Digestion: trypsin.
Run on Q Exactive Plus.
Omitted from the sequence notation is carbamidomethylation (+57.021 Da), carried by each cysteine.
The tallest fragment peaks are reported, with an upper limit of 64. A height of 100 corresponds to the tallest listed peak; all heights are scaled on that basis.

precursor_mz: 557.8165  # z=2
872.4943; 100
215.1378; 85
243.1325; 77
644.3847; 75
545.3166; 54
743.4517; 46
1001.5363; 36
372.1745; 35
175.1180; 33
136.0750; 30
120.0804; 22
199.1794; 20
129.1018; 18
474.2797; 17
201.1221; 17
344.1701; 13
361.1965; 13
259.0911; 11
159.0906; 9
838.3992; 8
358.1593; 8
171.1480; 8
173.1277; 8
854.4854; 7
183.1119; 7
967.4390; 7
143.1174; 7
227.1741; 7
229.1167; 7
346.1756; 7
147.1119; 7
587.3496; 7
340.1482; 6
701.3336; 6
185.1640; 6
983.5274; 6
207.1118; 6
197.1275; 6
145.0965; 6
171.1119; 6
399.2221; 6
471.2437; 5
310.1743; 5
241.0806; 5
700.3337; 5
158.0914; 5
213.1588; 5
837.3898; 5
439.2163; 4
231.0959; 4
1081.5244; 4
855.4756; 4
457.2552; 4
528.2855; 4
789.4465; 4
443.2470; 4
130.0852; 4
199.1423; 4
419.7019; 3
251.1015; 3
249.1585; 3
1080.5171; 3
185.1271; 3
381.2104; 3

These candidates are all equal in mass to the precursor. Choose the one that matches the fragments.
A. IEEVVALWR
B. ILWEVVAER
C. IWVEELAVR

IEEVVALWR, choice A. Count of matched b and y ions: 11 for A, 3 for B and 4 for C.

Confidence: almost certain
Labelled peaks:
VA-CO internal	143.1174
y(1)-NH3	158.0914
W immonium	159.0906
VA internal	171.1119
VV-CO internal	171.1480
y(1)	175.1180
AL internal	185.1271
VV internal	199.1423
EV-CO internal	201.1221
a(2)	215.1378
EV internal	229.1167
EE-CO internal	231.0959
EE-H2O internal	241.0806
b(2)	243.1325
EE internal	259.0911
EEV-H2O internal	340.1482
y(2)-NH3	344.1701
EEV internal	358.1593
y(2)	361.1965
b(3)	372.1745
EVVA internal	399.2221
a(4)	443.2470
y(3)-NH3	457.2552
b(4)	471.2437
y(3)	474.2797
y(4)-NH3	528.2855
y(4)	545.3166
y(5)	644.3847
y(6)	743.4517
y(7)-H2O	854.4854
y(7)-NH3	855.4756
y(7)	872.4943
y(8)-H2O	983.5274
y(8)	1001.5363